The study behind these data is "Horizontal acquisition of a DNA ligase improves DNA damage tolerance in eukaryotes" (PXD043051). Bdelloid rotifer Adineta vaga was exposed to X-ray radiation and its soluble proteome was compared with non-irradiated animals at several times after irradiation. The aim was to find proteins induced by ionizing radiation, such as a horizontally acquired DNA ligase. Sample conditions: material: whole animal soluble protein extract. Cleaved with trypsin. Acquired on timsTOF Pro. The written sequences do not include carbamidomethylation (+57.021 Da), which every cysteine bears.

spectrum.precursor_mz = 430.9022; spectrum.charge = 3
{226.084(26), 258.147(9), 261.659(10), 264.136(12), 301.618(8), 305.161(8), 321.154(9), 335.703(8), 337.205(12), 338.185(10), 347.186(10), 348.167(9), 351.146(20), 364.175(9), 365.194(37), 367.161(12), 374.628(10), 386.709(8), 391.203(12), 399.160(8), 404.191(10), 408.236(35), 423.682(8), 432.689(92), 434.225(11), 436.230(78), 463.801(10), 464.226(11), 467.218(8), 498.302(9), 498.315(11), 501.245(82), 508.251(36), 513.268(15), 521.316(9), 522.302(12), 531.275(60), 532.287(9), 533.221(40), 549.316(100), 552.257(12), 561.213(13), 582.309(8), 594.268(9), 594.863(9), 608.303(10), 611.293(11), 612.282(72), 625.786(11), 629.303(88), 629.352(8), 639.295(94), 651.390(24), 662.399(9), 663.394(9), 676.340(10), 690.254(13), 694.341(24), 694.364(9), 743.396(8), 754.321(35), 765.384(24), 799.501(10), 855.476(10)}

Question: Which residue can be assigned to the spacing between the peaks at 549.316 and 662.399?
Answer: Between the peaks lies a gap of 113.083, matching leucine or isoleucine (L/I), for which the residue mass is 113.084.

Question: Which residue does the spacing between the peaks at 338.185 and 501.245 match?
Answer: Observed difference: 163.060. Matching residue: tyrosine (Y). Residue mass: 163.063.

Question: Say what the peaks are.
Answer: 549.316 b5, 629.303 y4, 501.245 y3, 436.230 b4, 612.282 y4-17, 365.194 b3, 408.236 a4, 611.293 y4-18, 347.186 b3-18, 338.185 y2, 855.476 y6, 662.399 b6, 348.167 b3-17, 521.316 a5, 321.154 y2-17, 532.287 y8^2

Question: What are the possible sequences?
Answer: LNHALIQYYR
Assignment confidence: confident
Lower-ranked matches: none close

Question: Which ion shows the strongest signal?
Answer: That's b5 at m/z 549.316, in other words the first 5 residues (LNHAL), charge 1+.

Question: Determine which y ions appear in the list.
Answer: y2, y3, y4, y6 and y8.

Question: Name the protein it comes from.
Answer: Fe2OG dioxygenase domain-containing protein (EDS130_LOCUS19131, A0A814MV37, Adineta ricciae), residues 115 to 124 (other genes whose proteins hold it: 6).

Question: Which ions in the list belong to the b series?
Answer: b3, b4, b5 and b6.